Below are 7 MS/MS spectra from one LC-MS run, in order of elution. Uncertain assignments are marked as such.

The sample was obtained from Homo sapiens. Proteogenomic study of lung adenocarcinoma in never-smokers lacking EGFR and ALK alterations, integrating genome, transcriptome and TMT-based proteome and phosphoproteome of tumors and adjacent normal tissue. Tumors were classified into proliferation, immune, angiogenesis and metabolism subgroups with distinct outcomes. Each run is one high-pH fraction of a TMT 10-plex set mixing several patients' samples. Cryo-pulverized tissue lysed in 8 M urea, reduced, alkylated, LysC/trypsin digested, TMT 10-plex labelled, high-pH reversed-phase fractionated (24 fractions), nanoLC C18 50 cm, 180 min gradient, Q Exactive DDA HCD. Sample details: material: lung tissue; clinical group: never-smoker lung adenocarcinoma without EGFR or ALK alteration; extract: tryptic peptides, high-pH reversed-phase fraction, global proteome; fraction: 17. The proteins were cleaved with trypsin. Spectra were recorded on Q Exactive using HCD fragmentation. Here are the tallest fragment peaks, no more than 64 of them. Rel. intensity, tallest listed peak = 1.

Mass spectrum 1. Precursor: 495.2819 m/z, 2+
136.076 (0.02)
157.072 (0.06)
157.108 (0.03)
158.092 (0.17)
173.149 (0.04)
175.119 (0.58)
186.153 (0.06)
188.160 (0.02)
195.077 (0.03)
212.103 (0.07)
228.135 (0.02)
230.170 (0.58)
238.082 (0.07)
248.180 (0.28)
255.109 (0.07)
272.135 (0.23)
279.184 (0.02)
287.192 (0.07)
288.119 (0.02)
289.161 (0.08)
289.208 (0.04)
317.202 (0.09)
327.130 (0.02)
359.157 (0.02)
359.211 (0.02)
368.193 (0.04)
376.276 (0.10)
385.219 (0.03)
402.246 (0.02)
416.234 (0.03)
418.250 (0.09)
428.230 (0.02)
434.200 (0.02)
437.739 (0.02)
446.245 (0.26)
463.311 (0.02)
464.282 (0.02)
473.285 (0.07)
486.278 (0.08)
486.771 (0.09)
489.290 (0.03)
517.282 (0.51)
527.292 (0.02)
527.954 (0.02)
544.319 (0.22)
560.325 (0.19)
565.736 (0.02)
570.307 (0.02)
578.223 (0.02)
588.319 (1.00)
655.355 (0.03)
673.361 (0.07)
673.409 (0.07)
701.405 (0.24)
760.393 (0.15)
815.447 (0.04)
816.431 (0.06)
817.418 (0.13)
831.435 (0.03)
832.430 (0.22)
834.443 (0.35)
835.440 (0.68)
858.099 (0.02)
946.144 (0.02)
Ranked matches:
#1 (tmt)-SEAAINR | 99%
Mods: a TMT 6/10/11-plex tag on the N-terminus
Explained intensity: 63%
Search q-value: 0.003
Peaks accounted for: 157.108 -> y1-H2O+, 158.092 -> y1-NH3+, 175.119 -> y1+, 228.135 -> int IN, 230.170 -> tag ion, 272.135 -> y2-NH3+, 289.161 -> y2+, 289.208 -> a1+, 317.202 -> b1+, 385.219 -> y3-NH3+, 402.246 -> y3+, 418.250 -> a2+, 428.230 -> b2-H2O+, 446.245 -> b2+, 473.285 -> y4+, 486.278 -> p-H2O++, 486.771 -> p-NH3++, 489.290 -> a3+, 517.282 -> b3+, 527.292 -> y5-NH3+, 544.319 -> y5+, 560.325 -> a4+, 570.307 -> b4-H2O+, 588.319 -> b4+, 655.355 -> y6-H2O+, 673.361 -> y6+, 673.409 -> a5+, 701.405 -> b5+, 815.447 -> b6+

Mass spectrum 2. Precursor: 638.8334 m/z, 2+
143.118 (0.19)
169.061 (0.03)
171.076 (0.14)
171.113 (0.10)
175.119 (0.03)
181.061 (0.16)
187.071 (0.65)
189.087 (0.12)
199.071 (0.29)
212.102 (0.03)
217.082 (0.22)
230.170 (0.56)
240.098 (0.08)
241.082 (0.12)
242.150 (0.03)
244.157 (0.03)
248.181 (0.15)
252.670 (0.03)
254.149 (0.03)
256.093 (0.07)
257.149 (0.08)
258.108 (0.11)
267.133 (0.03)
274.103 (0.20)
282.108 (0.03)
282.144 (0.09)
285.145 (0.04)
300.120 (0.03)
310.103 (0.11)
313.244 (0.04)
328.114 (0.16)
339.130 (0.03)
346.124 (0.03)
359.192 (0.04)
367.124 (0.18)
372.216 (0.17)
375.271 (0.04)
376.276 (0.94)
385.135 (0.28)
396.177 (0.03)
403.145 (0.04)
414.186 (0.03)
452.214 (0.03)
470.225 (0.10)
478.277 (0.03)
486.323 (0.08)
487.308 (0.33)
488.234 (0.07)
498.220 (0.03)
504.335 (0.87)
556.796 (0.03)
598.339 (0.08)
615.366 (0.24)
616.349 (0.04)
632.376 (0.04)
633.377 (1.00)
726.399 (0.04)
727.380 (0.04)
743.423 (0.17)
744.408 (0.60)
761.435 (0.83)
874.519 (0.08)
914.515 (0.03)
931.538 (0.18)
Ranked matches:
#1 ESEGLQEQK(tmt) | 99%
Mods: a TMT 6/10/11-plex tag on K9
Explained intensity: 82%
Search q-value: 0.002
Peaks accounted for: 143.118 -> int GL-CO, 169.061 -> int EG-H2O, 171.113 -> int GL, 187.071 -> int EG, 189.087 -> a2+, 199.071 -> b2-H2O+, 217.082 -> b2+, 230.170 -> tag ion, 240.098 -> int QE-H2O, 242.150 -> int LQ, 256.093 -> int SEG-H2O, 258.108 -> int QE, 274.103 -> int SEG, 328.114 -> b3-H2O+, 346.124 -> b3+, 372.216 -> y4-H2O++, 376.276 -> y1+, 385.135 -> b4-H2O+, 403.145 -> b4+, 486.323 -> y2-H2O+, 487.308 -> y2-NH3+, 498.220 -> b5-H2O+, 504.335 -> y2+, 615.366 -> y3-H2O+, 616.349 -> y3-NH3+, 633.377 -> y3+, 743.423 -> y4-H2O+, 744.408 -> y4-NH3+, 761.435 -> y4+, 874.519 -> y5+, 914.515 -> y6-NH3+, 931.538 -> y6+

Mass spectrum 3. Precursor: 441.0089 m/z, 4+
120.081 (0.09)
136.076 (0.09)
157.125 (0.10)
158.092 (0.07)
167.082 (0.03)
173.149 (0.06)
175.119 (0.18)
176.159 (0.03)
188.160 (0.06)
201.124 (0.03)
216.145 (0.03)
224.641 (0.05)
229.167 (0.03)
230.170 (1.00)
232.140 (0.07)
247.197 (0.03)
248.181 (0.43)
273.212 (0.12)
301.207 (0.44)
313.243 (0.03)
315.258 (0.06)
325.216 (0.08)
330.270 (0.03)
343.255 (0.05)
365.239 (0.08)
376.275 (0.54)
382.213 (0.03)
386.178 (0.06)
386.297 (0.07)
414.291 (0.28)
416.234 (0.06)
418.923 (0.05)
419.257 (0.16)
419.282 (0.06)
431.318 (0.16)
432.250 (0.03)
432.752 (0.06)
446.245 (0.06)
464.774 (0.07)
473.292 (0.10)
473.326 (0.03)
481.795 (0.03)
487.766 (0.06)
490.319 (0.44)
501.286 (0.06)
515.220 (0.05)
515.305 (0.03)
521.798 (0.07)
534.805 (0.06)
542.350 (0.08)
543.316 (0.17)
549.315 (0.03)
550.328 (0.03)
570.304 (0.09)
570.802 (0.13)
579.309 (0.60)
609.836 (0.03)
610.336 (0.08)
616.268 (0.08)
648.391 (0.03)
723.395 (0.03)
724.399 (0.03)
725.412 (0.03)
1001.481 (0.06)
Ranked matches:
#1 (tmt)-ALQTERNDLNK(tmt) as its M+1 isotope | 99%
Mods: a TMT 6/10/11-plex tag on the N-terminus and a TMT 6/10/11-plex tag on K11
Explained intensity: 57%
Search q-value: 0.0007
Peaks accounted for: 230.170 -> tag ion, 273.212 -> a1+, 301.207 -> b1+, 376.275 -> y1+, 386.178 -> int RND, 386.297 -> a2+, 414.291 -> b2+, 464.774 -> b6++, 473.292 -> y2-NH3+, 490.319 -> y2+, 515.220 -> int ERND, 521.798 -> b7++, 542.350 -> b3+, 570.304 -> b8-H2O++, 570.802 -> b8-NH3++, 579.309 -> b8++, 609.836 -> y8++, 610.336 -> y8++ isotope

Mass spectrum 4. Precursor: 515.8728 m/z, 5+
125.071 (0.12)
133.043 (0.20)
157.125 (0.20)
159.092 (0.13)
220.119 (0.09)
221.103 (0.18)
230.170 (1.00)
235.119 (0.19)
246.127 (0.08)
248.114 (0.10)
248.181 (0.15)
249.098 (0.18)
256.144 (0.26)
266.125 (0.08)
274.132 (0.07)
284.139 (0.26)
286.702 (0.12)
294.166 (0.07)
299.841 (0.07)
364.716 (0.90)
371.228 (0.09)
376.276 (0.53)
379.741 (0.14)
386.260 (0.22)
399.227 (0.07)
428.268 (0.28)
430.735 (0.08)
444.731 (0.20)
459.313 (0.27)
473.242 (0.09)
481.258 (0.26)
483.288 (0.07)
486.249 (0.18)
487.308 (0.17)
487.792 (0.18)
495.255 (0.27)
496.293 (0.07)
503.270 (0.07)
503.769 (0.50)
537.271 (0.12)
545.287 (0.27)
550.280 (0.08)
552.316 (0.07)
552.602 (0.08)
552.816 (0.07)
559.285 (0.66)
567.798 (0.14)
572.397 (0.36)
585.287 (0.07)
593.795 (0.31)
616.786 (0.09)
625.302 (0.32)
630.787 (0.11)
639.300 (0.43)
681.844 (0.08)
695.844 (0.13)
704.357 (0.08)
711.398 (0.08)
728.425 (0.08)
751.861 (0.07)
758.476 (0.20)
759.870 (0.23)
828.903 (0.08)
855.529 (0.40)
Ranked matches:
#1 (tmt)-NRLDC(cam)TQC(cam)LQHPWLM(ox)K(tmt) as its M+1 isotope | 80%
#2 (tmt)-NRLDC(cam)TQC(cam)LQHP(ox)WLMK(tmt) as its M+1 isotope | 5%
These differ only in where the modification sits.
Peaks accounted for for the leading candidate: 133.043 -> imm C(cam), 159.092 -> imm W, 230.170 -> tag ion, 364.716 -> b4++, 376.276 -> y1+, 444.731 -> b5++, 459.313 -> y2-CH4SO+, 483.288 -> b2-NH3+, 486.249 -> b6-H2O++, 495.255 -> b6++, 550.280 -> b7-H2O++, 552.602 -> b11+++, 559.285 -> b7++, 572.397 -> y3-CH4SO+, 630.787 -> b8-NH3++, 639.300 -> b8++, 695.844 -> b9++, 711.398 -> b4-NH3+, 728.425 -> b4+, 758.476 -> y4-CH4SO+, 759.870 -> b10++, 855.529 -> y5-CH4SO+

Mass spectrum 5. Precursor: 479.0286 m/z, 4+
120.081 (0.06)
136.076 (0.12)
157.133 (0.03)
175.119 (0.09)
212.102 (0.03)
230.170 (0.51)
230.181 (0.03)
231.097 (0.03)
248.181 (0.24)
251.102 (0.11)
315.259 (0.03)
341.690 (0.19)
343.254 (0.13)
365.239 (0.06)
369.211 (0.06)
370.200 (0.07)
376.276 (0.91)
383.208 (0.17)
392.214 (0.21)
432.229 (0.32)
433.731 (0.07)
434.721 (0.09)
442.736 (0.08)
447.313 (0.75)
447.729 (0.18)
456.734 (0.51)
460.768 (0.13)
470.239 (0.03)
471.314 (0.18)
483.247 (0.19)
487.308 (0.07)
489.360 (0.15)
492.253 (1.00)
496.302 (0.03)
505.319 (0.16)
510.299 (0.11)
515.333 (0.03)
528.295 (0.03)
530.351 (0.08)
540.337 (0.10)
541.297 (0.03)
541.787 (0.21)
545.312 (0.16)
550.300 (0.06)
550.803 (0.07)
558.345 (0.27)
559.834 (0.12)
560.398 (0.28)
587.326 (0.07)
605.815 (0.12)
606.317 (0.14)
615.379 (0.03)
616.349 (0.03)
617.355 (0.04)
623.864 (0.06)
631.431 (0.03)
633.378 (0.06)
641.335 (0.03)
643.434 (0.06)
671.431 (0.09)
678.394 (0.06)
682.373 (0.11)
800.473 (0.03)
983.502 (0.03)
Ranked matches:
#1 (tmt)-SDIHTEAVQAALAK(tmt) as its M+1 isotope | 99%
Mods: a TMT 6/10/11-plex tag on the N-terminus and a TMT 6/10/11-plex tag on K14
Explained intensity: 64%
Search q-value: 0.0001
Peaks accounted for: 230.170 -> tag ion, 231.097 -> int TE, 341.690 -> b4++, 376.276 -> y1+, 383.208 -> b5-H2O++, 392.214 -> b5++, 432.229 -> b2+, 447.313 -> y2+, 447.729 -> b6-H2O++, 456.734 -> b6++, 483.247 -> b7-H2O++, 492.253 -> b7++, 541.787 -> b8++, 545.312 -> b3+, 560.398 -> y3+, 605.815 -> b9++, 606.317 -> b9++ isotope, 631.431 -> y4+, 641.335 -> b10++, 682.373 -> b4+, 983.502 -> b7+

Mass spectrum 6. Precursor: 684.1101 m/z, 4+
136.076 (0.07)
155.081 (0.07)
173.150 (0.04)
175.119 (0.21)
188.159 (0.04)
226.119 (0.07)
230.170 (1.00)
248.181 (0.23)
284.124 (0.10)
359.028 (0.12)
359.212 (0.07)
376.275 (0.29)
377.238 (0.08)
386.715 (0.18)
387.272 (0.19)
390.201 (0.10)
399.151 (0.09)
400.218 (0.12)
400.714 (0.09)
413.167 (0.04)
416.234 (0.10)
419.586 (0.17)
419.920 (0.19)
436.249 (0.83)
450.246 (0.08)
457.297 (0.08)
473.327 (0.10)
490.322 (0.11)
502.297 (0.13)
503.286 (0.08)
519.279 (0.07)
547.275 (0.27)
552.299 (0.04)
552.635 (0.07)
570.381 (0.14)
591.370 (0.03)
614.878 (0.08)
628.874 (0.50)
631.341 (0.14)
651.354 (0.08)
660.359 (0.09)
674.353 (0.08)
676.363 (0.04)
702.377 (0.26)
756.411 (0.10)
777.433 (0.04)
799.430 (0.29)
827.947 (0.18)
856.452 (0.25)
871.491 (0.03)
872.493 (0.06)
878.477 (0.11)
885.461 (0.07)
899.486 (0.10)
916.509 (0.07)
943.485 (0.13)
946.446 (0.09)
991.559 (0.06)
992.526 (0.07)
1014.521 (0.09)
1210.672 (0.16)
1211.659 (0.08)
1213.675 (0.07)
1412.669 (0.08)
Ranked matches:
#1 (tmt)-EGMLM(ox)GVK(tmt)PGEDASGPAEDLVR as its M+1 isotope | 90%
Mods: a TMT 6/10/11-plex tag on the N-terminus, oxidation on M5 and a TMT 6/10/11-plex tag on K8
Explained intensity: 44%
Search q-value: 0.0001
Peaks accounted for: 175.119 -> y1+, 226.119 -> int GPA, 230.170 -> tag ion, 284.124 -> int PGE, 359.212 -> b1+, 387.272 -> y3+, 399.151 -> int PGED, 400.218 -> y7++, 413.167 -> int PAED, 416.234 -> b2+, 502.297 -> y4+, 519.279 -> a3+, 547.275 -> b3+, 631.341 -> y5+, 660.359 -> b4+, 702.377 -> y6+, 799.430 -> y7+, 856.452 -> y8+, 885.461 -> y15++, 899.486 -> b7-CH4SO+, 943.485 -> y9+, 1014.521 -> y10+, 1412.669 -> y14+

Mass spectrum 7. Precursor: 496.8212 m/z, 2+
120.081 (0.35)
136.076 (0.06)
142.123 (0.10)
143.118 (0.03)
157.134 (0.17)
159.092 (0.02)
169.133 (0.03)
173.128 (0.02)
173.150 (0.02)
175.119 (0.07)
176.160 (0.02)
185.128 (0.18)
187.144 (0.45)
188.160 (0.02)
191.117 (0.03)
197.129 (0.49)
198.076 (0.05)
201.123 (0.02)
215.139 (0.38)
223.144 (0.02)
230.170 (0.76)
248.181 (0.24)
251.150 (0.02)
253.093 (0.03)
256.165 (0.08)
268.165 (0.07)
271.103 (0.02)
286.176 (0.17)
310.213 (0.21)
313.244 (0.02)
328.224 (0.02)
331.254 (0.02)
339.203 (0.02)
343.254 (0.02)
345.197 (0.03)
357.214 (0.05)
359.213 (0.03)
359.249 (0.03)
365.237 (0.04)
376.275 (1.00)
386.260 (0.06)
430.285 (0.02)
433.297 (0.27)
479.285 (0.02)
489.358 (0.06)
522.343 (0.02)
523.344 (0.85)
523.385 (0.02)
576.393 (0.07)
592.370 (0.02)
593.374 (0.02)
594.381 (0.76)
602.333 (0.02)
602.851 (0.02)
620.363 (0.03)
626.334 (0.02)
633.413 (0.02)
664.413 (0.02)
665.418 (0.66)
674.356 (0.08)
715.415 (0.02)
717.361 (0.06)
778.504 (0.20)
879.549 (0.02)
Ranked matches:
#1 ITLAAFK(tmt) | 99%
Mods: a TMT 6/10/11-plex tag on K7
Explained intensity: 79%
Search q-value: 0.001
Peaks accounted for: 120.081 -> imm F, 157.134 -> int LA-CO, 185.128 -> int LA, 187.144 -> a2+, 197.129 -> b2-H2O+, 215.139 -> b2+, 230.170 -> tag ion, 256.165 -> int LAA, 268.165 -> int TLA-H2O, 286.176 -> int TLA, 310.213 -> b3-H2O+, 328.224 -> b3+, 357.214 -> int TLAA, 359.249 -> y1-NH3+, 376.275 -> y1+, 523.344 -> y2+, 594.381 -> y3+, 665.418 -> y4+, 778.504 -> y5+, 879.549 -> y6+